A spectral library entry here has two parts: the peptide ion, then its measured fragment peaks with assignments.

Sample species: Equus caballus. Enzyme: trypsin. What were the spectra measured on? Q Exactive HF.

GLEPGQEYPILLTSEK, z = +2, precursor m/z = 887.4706
130.087 56 y1-NH3
136.076 68 immonium Y
143.118 584 a2
147.113 79 y1
155.082 127 internal PG
169.061 29
171.113 265 b2
172.109 132
183.149 100 internal PI-CO
186.088 181 internal GQ
209.092 63
211.145 107 internal PI
240.136 22
255.146 74
258.110 90 internal QE
258.146 76 y2-H2O
276.156 75 y2
283.141 557 internal PGQ
298.104 90
303.760 112
315.131 95 internal GQE
324.229 160 internal PIL
349.152 66
363.188 210 y3
366.177 64
367.162 19
384.188 54
394.173 108
395.157 55
412.184 330 internal EPGQ
421.171 25 internal QEY
437.315 100 internal PILL
464.237 350 y4
478.194 28 internal GQEY
487.295 20 internal YPIL
520.352 55
523.216 78
530.225 66
538.362 49 internal PILLT
547.252 161
558.220 67
559.312 23 y5-H2O
575.249 174 internal PGQEY
577.321 303 y5
616.339 19
651.852 26 y11-H2O²⁺
672.302 21 internal PGQEYP
672.396 22 y6-H2O
690.405 261 y6
785.381 54
803.486 28 y7
870.477 19
882.531 60 y8-H2O
898.462 56
899.484 31
900.542 999 y8
900.636 21
1063.607 369 y9
1192.647 200 y10
1303.686 21 y11-NH3
1320.703 23 y11
1360.703 29 y12-NH3
1377.732 140 y12
1474.784 126 y13
Estimated probability: 99%